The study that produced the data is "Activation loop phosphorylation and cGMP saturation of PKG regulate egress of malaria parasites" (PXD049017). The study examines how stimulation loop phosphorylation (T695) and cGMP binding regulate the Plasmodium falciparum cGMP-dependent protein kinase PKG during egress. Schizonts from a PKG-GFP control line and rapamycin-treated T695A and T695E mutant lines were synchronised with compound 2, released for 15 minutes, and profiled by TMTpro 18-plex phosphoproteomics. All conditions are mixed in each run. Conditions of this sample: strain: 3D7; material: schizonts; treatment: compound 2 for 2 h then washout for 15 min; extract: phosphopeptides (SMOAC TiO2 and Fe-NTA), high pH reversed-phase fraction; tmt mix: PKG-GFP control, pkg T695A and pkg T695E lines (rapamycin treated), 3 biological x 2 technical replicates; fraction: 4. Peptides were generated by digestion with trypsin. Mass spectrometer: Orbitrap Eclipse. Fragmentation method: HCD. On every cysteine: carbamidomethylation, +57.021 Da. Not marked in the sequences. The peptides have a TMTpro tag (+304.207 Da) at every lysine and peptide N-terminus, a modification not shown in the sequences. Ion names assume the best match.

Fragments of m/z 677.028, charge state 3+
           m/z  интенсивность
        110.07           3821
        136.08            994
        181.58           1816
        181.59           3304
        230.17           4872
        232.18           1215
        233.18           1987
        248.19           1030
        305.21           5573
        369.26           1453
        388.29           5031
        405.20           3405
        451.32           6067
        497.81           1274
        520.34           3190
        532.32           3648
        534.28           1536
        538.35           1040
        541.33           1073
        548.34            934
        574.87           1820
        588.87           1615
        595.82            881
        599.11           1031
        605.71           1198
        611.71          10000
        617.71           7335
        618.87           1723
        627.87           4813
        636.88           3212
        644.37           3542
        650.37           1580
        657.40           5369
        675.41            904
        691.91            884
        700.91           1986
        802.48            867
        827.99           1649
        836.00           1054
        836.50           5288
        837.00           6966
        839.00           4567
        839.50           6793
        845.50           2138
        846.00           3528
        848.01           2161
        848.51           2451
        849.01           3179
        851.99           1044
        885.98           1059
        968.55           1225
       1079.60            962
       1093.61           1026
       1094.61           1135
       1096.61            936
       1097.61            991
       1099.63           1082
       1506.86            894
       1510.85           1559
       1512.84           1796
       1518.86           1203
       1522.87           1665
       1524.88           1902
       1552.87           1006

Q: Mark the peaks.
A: 110.07 [immonium H] | 305.21 [cleaved tag] | 369.26 [b1²⁺] | 451.32 [y1] | 497.81 [b3²⁺] | 520.34 [y2-H3PO4] | 532.32 [b4-H3PO4²⁺] | 588.87 [b5-H3PO4²⁺] | 644.37 [prec-H3PO4³⁺] | 657.40 [y3-H3PO4]

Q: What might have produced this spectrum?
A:
  KQES[Phospho]IHS[Phospho]K	confident

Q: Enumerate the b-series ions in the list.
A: b1 and b3.